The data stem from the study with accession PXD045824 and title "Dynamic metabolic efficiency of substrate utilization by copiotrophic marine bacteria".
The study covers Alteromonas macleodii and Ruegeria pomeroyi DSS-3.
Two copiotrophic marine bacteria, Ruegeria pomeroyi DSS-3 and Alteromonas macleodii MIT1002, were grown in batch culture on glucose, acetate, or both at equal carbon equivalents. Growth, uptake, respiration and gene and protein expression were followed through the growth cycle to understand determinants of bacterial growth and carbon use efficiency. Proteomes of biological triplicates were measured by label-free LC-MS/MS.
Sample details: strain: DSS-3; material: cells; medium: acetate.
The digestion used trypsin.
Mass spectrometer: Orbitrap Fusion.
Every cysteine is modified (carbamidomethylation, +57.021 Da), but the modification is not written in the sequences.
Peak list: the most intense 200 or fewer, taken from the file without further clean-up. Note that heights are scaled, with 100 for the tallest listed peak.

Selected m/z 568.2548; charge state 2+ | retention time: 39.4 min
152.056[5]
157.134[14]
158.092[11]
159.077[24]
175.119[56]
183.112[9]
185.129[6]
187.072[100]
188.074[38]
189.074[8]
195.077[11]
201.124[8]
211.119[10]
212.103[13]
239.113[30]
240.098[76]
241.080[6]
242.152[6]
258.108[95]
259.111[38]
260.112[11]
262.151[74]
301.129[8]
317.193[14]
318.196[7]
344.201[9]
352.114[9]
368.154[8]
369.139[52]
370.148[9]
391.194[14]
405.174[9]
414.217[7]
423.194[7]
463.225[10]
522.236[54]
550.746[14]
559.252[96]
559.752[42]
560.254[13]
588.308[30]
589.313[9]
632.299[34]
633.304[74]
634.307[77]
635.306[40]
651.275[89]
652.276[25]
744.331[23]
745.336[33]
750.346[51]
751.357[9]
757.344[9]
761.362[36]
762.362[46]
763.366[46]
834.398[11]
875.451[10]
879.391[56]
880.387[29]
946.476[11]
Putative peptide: QQEVEMESR, probability 99%
Mass error: -2.2 ppm; Share of listed intensity explained: 52%; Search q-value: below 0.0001; From protein: Transcriptional regulator, GntR family (SPO2550, Q5LQE0); Species: Ruegeria pomeroyi; Precursor neutral mass: 1134.495 Da
Annotation: 158.092 = y1-NH3, 175.119 = y1, 239.113 = b2-H2O, 240.098 = b2-NH3, 258.108 = internal QE, 259.111 = internal QE M+1, 260.112 = internal QE M+2, 262.151 = y2, 368.154 = b3-H2O, 369.139 = b3-NH3, 391.194 = y3, 522.236 = y4, 559.252 = precursor-H2O^2, 559.752 = precursor-H2O^2 M+1, 560.254 = precursor-H2O^2 M+2, 651.275 = y5, 652.276 = y5 M+1, 750.346 = y6, 879.391 = y7, 880.387 = y7 M+1